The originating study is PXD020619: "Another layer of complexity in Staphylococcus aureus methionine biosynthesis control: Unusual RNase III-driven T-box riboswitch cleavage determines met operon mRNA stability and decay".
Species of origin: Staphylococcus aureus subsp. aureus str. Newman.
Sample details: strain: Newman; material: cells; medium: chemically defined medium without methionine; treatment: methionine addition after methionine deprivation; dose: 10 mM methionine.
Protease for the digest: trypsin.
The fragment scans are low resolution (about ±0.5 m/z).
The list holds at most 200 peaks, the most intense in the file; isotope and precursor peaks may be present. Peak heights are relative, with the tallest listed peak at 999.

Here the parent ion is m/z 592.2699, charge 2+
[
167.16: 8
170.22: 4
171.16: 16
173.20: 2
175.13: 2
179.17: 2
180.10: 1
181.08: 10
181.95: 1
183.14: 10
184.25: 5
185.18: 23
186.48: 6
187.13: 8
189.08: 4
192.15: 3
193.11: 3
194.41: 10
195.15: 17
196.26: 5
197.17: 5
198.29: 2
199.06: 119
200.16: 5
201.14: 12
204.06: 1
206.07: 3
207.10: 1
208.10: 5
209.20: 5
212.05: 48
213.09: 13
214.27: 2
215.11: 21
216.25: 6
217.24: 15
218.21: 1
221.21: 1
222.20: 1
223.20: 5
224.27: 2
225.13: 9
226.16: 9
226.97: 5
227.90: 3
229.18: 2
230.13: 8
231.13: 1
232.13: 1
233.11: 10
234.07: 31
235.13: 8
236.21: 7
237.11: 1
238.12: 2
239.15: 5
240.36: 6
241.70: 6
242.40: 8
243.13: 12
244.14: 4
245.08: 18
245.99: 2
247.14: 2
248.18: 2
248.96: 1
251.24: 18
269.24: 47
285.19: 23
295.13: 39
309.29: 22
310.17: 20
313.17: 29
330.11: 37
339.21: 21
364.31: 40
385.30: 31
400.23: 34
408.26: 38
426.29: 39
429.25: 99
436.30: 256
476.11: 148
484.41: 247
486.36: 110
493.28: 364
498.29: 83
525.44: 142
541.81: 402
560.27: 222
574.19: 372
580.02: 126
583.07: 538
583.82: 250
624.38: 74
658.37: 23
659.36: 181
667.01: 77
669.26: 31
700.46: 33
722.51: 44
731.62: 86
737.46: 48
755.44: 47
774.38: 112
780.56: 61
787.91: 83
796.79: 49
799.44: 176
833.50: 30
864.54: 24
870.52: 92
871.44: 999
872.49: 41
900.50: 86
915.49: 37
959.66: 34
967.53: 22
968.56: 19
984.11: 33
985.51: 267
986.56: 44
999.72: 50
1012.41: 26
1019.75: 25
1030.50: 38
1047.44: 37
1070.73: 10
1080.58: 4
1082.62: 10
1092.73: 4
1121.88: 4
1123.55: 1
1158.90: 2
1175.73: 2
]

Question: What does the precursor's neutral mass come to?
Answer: Using (m/z − 1.00728) × 2, the mass is 1182.525 Da.

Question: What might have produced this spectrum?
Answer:
1) TPNPDVMC(cam)NK(+8) [secure]

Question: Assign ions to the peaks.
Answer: 269.24 y2+, 429.25 y3+, 560.27 y4+, 659.36 y5+, 774.38 y6+, 871.44 y7+, 436.30 y7++, 985.51 y8+, 493.28 y8++, 541.81 y9++, 199.06 b2+, 313.17 b3+, 525.44 b5+, 624.38 b6+, 755.44 b7+, 915.49 b8+, 967.53 y8-H2O+, 484.41 y8-H2O++, 295.13 b3-H2O+, 737.46 b7-H2O+, 1012.41 b9-NH3+, 285.19 a3+, 583.07 precursor-H2O++, 872.49 y7+ isotope, 986.56 y8+ isotope